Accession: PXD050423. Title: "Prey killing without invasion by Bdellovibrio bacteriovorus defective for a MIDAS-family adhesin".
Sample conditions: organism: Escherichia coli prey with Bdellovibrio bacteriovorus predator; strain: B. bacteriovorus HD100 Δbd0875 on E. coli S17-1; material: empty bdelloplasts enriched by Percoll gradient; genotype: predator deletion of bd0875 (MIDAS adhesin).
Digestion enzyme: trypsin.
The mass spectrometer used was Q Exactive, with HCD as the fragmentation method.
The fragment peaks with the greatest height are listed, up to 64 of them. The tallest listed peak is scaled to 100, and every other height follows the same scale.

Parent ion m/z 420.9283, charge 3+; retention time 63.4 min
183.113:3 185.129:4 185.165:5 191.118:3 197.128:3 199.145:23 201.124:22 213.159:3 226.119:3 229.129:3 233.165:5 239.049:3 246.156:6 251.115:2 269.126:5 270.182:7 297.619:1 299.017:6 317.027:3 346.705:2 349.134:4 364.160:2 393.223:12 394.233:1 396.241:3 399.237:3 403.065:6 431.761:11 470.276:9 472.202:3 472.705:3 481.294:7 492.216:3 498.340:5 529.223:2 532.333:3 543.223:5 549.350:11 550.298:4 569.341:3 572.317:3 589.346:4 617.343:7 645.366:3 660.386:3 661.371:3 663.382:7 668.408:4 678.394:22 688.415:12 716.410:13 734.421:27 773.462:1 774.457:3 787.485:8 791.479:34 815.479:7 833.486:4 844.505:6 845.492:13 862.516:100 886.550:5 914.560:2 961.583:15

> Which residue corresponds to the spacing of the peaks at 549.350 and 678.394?
Gap 129.044: glutamate (E), residue mass 129.043.

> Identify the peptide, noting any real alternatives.
SIVVAIERFVK
ID confidence: 99%

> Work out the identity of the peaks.
y7 at 862.516, y6 at 791.479, internal VV at 199.145, b2 at 201.124, y5 at 678.394, y8 at 961.583, y7-NH3 at 845.492, y7^2 at 431.761, y4 at 549.350, internal AIER at 470.276, y8^2 at 481.294, internal VVA at 270.182, y7-H2O at 844.505, internal IV-CO at 185.165, internal AI at 185.129, y6^2 at 396.241, y5-H2O at 660.386, y6-NH3 at 774.457, y3^2 at 197.128, b2-H2O at 183.113, y5-NH3 at 661.371, internal IER at 399.237, internal IV at 213.159, y6-H2O at 773.462

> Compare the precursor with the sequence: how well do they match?
Theory gives m/z 420.9273; the error is then +2.3 ppm.

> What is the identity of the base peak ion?
It is y7 at m/z 862.516: the last 7 residues (AIERFVK), charge 1+.

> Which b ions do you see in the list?
b2.

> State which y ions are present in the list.
y3, y4, y5, y6, y7 and y8.